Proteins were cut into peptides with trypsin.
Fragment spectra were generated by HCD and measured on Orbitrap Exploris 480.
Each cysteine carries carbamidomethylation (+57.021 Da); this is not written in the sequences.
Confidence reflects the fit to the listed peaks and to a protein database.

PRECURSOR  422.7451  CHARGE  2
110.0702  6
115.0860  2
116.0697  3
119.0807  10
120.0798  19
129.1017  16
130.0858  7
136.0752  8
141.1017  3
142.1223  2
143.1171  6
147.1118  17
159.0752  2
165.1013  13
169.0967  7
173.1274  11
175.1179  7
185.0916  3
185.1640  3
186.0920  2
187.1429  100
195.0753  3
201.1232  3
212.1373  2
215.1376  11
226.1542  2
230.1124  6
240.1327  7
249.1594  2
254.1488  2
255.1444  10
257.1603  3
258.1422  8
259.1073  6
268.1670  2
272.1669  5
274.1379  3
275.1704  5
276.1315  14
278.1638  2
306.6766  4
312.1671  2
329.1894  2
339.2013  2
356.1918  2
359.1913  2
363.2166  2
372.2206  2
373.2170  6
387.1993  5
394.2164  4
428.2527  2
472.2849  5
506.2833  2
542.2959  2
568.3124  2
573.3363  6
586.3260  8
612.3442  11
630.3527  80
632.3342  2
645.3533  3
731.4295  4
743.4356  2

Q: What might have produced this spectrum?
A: TLGTVTPR (99%)

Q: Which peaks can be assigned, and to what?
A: 175.1179 y1 | 272.1669 y2 | 373.2170 y3 | 472.2849 y4 | 573.3363 y5 | 630.3527 y6 | 743.4356 y7 | 372.2206 y7²⁺ | 215.1376 b2 | 255.1444 y2-NH3 | 356.1918 y3-NH3 | 278.1638 y5-H2O²⁺ | 612.3442 y6-H2O | 306.6766 y6-H2O²⁺ | 363.2166 y7-H2O²⁺ | 254.1488 b3-H2O | 187.1429 a2 | 159.0752 internal GT | 173.1274 internal TV-CO | 201.1232 internal TV | 240.1327 internal GTV-H2O | 258.1422 internal GTV | 359.1913 internal GTVT

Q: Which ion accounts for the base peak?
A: At m/z 187.1429 the ion is a2, which denotes the first 2 residues (TL), charge 1+, minus CO.

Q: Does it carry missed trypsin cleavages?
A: Zero missed sites.

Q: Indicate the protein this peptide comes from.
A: Cyclin-dependent kinase 2-interacting protein (CINP, Q9BW66), residues 5 to 12.

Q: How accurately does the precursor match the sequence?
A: -6.8 ppm, based on a calculated m/z of 422.7480.